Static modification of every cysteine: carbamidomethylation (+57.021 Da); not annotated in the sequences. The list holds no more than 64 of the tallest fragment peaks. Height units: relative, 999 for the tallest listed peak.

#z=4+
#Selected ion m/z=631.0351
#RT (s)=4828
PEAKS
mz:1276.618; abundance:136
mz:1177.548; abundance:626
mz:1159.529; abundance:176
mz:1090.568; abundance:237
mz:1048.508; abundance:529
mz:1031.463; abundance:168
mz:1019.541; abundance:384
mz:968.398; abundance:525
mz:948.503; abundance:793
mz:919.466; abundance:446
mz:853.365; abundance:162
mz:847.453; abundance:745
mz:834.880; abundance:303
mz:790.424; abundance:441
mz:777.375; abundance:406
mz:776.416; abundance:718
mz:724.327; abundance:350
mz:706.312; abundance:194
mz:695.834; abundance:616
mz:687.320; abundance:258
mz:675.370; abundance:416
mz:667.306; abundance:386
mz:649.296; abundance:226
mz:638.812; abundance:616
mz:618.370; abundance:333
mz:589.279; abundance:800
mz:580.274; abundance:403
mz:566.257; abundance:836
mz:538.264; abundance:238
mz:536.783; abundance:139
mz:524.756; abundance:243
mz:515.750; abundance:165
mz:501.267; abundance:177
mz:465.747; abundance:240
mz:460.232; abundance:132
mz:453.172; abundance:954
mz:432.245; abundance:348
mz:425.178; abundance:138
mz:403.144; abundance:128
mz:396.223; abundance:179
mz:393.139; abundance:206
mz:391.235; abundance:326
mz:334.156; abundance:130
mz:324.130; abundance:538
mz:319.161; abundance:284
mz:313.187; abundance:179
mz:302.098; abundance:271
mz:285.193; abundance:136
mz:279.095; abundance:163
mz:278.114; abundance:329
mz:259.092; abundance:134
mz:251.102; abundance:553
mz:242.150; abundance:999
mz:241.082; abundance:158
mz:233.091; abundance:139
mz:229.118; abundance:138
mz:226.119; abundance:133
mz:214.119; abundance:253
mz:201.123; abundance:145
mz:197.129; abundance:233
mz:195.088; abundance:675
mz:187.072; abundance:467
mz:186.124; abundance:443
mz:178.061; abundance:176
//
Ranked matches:
* GHEELTGEDYNVEEEGDRAPFK, probability 0.99
Monoisotopic mass: 2520.1041 Da; Mass error: +2.9 ppm; Share of listed intensity explained: 65%; Bond coverage: 16 of 21; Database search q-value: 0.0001; Species: Caenorhabditis elegans; Stretches of unproven order: G1-H2, G16-D17, R18-A19, P20-K22
Ions assigned: y3 = 391.235, y5 = 618.370, y7 = 790.424, y8 = 919.466, y8 2+ = 460.232, y9 = 1048.508, y9 2+ = 524.756, y10 = 1177.548, y10 2+ = 589.279, y11 = 1276.618, y11 2+ = 638.812, y12 2+ = 695.834, y14 2+ = 834.880, b2 = 195.088, b3 = 324.130, b4 = 453.172, b5 = 566.257, b6 = 667.306, b6 2+ = 334.156, b7 = 724.327, b8 = 853.365, b9 = 968.398, y9-H2O 2+ = 515.750, y10-H2O = 1159.529, y10-H2O 2+ = 580.274, y12-NH3 2+ = 687.320, b6-H2O = 649.296, b7-H2O = 706.312, a4 = 425.178, a5 = 538.264, int. NV-CO = 186.124, int. GE = 187.072, int. VE-CO = 201.123, int. NV = 214.119, int. VE = 229.118, int. EE-H2O = 241.082, int. EE = 259.092, int. YN = 278.114, int. GED = 302.098, int. DYN = 393.139, int. TGED = 403.144

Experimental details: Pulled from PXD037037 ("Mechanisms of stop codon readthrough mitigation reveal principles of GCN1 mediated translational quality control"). The study covers Caenorhabditis elegans and Homo sapiens. The sample was digested using trypsin. Fragment spectra were generated by HCD and measured on Q Exactive HF.